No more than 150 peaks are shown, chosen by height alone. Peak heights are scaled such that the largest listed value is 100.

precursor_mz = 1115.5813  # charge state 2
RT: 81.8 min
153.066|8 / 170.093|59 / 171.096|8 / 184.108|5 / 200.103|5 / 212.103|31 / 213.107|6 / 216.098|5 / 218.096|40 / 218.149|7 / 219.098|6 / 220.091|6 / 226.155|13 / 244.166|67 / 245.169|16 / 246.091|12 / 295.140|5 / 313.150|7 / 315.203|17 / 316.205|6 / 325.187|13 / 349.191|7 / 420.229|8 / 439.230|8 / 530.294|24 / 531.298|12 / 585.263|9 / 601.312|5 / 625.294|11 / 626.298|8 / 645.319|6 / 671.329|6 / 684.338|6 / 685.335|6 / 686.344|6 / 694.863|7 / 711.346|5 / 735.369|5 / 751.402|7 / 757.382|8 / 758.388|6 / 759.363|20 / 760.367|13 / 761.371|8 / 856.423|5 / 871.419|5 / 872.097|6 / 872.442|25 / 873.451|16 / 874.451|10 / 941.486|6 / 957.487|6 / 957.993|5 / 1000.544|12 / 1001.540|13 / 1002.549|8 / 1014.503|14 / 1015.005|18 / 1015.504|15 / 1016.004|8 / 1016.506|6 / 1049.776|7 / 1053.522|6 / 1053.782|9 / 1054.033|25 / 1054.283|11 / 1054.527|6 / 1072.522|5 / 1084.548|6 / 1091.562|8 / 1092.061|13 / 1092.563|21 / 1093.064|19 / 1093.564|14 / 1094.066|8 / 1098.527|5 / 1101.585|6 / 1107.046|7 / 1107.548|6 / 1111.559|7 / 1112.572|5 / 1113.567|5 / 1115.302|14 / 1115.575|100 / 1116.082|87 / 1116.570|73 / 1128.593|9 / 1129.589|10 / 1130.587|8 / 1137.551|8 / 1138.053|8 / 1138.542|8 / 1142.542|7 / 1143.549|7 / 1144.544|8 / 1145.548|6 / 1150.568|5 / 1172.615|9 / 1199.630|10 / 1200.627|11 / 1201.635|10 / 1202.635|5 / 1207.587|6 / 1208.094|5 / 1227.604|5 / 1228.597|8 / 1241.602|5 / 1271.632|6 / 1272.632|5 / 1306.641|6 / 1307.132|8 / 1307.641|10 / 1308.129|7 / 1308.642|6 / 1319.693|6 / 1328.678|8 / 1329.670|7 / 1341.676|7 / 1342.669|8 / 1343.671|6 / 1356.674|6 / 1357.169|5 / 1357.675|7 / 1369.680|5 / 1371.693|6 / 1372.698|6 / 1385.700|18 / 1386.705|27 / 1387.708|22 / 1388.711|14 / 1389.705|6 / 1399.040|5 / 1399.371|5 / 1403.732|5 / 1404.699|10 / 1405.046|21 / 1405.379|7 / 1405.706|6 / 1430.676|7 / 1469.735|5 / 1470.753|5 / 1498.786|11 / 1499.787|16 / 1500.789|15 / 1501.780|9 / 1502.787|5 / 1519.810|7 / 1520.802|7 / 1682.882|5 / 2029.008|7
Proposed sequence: ATTLAERSTGLAFSLYQAMAK
Confidence in the match: good
PTMs: none | Calculated monoisotopic mass: 2229.1464 Da | Bond coverage: 8 of 20 | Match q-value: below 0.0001 | Protein match: Serpin H1 (Serpinh1, P19324) | Species: Mus musculus | Measured neutral mass: 2229.148 Da
Fragment ions: 218.15 = y2; 349.19 = y3; 420.23 = y4; 694.86 = b14-H2O²⁺; 711.35 = y6; 735.37 = y14-H2O²⁺; 751.40 = b15-H2O²⁺; 941.49 = b18²⁺; 1101.59 = b11; 1115.58 = precursor²⁺; 1116.08 = precursor²⁺ iso1; 1172.62 = b12; 1319.69 = b13; 1469.74 = y14-H2O; 1519.81 = b15; 1520.80 = b15 iso1; 1682.88 = b16

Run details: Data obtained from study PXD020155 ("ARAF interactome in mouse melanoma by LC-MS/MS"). Taxon: Mus musculus. The sample: strain: NRAS-mutated mouse melanoma cells; material: cultured melanoma cells; medium: HAM F-12 with 10% fetal bovine serum; extract: anti-ARAF immunoprecipitation, on-bead tryptic digest. Cleavage enzyme: trypsin. Instrument: Q Exactive HF-X (fragmentation by HCD).